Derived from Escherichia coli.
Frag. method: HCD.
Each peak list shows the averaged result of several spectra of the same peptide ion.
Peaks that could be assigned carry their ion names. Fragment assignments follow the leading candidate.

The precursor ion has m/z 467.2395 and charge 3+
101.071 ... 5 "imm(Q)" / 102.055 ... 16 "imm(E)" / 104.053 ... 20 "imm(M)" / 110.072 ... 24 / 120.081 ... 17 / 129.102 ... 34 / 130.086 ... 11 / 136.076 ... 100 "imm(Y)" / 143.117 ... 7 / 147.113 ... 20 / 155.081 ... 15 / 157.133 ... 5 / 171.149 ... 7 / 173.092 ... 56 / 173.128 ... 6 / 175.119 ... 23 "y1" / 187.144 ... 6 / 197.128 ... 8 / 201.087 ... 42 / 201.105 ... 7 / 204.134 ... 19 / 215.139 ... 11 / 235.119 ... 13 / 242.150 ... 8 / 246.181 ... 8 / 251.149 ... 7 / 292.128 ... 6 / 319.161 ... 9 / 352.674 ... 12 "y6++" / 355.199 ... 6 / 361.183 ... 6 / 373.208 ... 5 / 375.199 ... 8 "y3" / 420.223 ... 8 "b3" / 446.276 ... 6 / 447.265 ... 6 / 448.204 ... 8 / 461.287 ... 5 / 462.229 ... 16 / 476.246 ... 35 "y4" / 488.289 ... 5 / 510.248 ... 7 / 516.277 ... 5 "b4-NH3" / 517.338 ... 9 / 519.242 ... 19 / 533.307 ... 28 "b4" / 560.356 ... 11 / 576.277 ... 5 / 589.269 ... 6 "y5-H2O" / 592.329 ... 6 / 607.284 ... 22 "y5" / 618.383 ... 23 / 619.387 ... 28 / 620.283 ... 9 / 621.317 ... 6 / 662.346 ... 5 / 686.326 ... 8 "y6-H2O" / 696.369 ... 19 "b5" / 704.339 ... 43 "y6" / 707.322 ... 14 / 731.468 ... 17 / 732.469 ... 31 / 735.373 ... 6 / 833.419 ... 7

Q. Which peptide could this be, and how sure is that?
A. {"KYQLYPMTAER": "confident, 99%"}

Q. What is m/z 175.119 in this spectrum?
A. It is y1 at m/z 175.119: the last residue (R), charge 1+.

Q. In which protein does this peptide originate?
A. Uncharacterized lipoprotein GfcD (gfcD, P75882), residues 682 to 692.

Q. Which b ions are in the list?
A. b3, b4 and b5.

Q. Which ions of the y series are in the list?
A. y1, y3, y4, y5 and y6.